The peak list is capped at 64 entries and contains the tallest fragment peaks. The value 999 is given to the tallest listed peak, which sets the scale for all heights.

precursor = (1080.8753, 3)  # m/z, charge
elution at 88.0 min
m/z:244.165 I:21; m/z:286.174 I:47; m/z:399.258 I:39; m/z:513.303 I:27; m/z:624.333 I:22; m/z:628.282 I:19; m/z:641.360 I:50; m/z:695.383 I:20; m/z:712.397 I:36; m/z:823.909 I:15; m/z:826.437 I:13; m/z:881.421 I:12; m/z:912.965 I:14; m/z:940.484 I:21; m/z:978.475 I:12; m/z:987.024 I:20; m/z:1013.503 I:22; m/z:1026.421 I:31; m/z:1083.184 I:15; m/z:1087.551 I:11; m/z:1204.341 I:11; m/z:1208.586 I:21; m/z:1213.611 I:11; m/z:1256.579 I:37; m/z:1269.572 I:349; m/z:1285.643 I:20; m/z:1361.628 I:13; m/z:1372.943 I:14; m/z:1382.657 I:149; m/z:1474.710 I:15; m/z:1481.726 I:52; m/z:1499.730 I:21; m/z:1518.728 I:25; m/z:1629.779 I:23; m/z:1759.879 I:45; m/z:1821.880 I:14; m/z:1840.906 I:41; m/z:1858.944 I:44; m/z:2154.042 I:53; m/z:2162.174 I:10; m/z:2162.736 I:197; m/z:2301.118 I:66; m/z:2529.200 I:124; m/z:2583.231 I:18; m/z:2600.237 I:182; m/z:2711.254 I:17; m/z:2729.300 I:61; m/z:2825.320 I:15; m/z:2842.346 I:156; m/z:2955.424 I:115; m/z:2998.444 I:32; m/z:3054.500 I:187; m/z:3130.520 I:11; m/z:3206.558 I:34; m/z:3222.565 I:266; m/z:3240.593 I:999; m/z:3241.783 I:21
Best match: SVVLNQANNFQAMTQLVIPEGEHFVDDPK (0.99)
PTMs: none
Elemental formula: C143H222N38O46S
Error: +3.7 ppm
From protein: Complement C3 (LOC115177199, A0A674DTC4)
Residues: 76-104
Measured neutral mass: 3239.604 Da
Stretches of unproven order: S1-V2, A12-T14, Q15-L16, P19-D27, P28-K29
Peak labels:
y2: 244.165
b3: 286.174
b4: 399.258
b5: 513.303
b6-NH3: 624.333
b6: 641.360
b7: 712.397
b8: 826.437
b9: 940.484
y18 2+: 1013.503
b10: 1087.551
y11: 1269.572
y12: 1382.657
y13: 1481.726
b14: 1518.728
b15-NH3: 1629.779
b16: 1759.879
b17: 1858.944
y19: 2154.042
y20: 2301.118
y22: 2529.200
y23-NH3: 2583.231
y23: 2600.237
y24-NH3: 2711.254
y25-NH3: 2825.320
y25: 2842.346
y26: 2955.424
y27: 3054.500
precursor: 3240.593

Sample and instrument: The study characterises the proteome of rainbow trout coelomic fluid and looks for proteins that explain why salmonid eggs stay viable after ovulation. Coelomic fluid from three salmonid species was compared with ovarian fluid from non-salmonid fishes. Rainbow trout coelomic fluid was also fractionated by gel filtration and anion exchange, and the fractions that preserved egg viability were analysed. The peptides come from proteins digested with trypsin. Instrument for these spectra: timsTOF Pro.